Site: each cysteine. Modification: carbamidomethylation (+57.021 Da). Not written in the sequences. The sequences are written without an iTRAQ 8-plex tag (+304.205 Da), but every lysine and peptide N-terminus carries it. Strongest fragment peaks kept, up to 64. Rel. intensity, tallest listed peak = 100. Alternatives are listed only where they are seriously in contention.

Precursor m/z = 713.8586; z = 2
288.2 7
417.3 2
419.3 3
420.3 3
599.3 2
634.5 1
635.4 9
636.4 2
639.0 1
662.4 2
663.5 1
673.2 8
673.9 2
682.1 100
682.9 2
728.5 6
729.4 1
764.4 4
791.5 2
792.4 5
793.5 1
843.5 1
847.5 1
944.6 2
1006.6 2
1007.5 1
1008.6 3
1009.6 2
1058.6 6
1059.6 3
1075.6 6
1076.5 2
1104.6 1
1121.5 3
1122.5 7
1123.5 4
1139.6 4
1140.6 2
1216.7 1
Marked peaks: 288.2 y2; 417.3 y3; 792.4 y6; 1008.6 y8; 419.3 b1; 635.4 b3; 764.4 b4; 1139.6 b7; 1121.5 b7-H2O; 1122.5 b7-NH3; 636.4 b3 isotope; 793.5 y6 isotope; 1009.6 y8 isotope; 1123.5 b7-NH3 isotope; 1140.6 b7 isotope
Candidate: NTDEM[Oxidation]VELR
Estimated probability: 99%
Mods: oxidation on M5; Theoretical neutral mass: 1425.7076 Da; Precursor mass error: -3.5 ppm; Intensity explained: 26%; Bond coverage: 5 of 8; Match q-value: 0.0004; Stretches of unproven order: T2-D3, M5-V6, L8-R9

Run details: Sample source (organism): Rattus rattus. The sample: material: INS-1E insulinoma cells; strain: INS-1E. The peptides result from digestion with trypsin. Fragmentation by CID; spectra measured on LTQ Orbitrap Velos. Fragment m/z values are accurate only to about 0.5.